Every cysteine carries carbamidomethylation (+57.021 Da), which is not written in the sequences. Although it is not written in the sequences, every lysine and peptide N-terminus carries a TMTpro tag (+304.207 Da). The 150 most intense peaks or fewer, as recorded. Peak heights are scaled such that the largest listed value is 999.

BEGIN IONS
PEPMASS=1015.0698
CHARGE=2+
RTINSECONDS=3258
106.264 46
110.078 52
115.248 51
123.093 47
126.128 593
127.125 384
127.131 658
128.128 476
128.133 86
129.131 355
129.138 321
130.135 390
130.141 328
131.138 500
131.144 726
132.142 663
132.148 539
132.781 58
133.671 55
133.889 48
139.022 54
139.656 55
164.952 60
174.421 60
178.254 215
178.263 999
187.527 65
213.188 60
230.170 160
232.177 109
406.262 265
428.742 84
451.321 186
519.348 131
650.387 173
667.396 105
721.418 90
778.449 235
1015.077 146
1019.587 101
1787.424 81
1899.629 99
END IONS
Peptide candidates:
  TIMAGLQQTNSEK (secure, 99%)
Precursor mass error: +3.9 ppm
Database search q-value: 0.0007
Protein: Dystrophin (Dmd, P11531)
Measured neutral mass: 2028.125 Da
Residues whose order the peaks leave open: L6-Q7, Q8-N10, S11-E12
Peak assignments: 126.128 = tag reporter; 127.125 = tag reporter; 127.131 = tag reporter; 128.128 = tag reporter; 128.133 = tag reporter; 129.131 = tag reporter; 129.138 = tag reporter; 130.135 = tag reporter; 130.141 = tag reporter; 131.138 = tag reporter; 131.144 = tag reporter; 132.142 = tag reporter; 132.148 = tag reporter; 406.262 = b1; 451.321 = y1; 519.348 = b2; 650.387 = b3; 667.396 = y3; 721.418 = b4; 778.449 = b5; 1019.587 = b7

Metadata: In terms of species, the sample is from Mus musculus. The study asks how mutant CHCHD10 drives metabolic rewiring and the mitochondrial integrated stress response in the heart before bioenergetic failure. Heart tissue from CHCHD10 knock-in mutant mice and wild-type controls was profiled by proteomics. Heart tissue was minced, homogenized and lysed in 9 M urea, 50 mM Tris pH 8 with phosphatase and protease inhibitors. LC-MS/MS was run on an Orbitrap Fusion Lumos. Sample conditions: material: heart. The peptides come from proteins digested with trypsin. Note that the data were acquired on Orbitrap Fusion Lumos with HCD fragmentation.